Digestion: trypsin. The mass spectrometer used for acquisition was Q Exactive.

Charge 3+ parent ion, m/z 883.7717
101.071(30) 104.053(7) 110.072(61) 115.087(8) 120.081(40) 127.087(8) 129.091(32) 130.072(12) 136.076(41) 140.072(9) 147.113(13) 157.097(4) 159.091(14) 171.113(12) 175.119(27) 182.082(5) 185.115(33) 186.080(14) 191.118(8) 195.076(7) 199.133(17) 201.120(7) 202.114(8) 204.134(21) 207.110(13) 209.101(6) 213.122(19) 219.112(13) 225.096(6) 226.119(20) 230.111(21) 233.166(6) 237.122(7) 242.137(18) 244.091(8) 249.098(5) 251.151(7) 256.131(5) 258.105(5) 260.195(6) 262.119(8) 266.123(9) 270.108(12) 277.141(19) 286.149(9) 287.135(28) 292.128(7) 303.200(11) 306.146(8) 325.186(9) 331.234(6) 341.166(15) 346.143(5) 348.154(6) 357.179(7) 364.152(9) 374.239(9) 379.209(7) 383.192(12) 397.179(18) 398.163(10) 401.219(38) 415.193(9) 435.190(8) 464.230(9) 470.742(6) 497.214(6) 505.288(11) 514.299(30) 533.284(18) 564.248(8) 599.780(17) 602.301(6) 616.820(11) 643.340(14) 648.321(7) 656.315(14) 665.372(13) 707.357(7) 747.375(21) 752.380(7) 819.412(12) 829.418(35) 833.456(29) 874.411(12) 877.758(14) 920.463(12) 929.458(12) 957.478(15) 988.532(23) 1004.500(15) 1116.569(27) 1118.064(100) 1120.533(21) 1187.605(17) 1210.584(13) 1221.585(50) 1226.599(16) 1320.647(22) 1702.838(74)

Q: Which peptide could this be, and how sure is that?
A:
  QTGQPQVAHPGDIVTYQWEIPER | 99%

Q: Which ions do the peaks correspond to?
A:
a1: 101.07
Imm-H: 110.07
Imm-Y: 136.08
Imm-W: 159.09
int. VA: 171.11
y1: 175.12
int. AH: 209.10
int. QP: 226.12
b2: 230.11
b3-NH3: 270.11
y2-H2O: 286.15
b3: 287.14
int. YQ: 292.13
int. PQV: 325.19
int. PGDI: 383.19
b4-H2O: 397.18
b4-NH3: 398.16
y3: 401.22
b4: 415.19
y4: 514.30
int. PQVAH: 533.28
b12-H2O^2: 599.78
y9-H2O^2: 602.30
y5: 643.34
b13-H2O^2: 656.32
y6: 829.42
prec-H2O^3: 877.76
y15^2: 920.46
b9-H2O: 929.46
y7: 957.48
y19^2: 1118.06
y8: 1120.53
y21^2: 1210.58
y9: 1221.59
y10: 1320.65
y14: 1702.84

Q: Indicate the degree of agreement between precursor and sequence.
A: The expected m/z is 883.7734, making the error -1.9 ppm.

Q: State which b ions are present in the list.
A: b2, b3 and b4.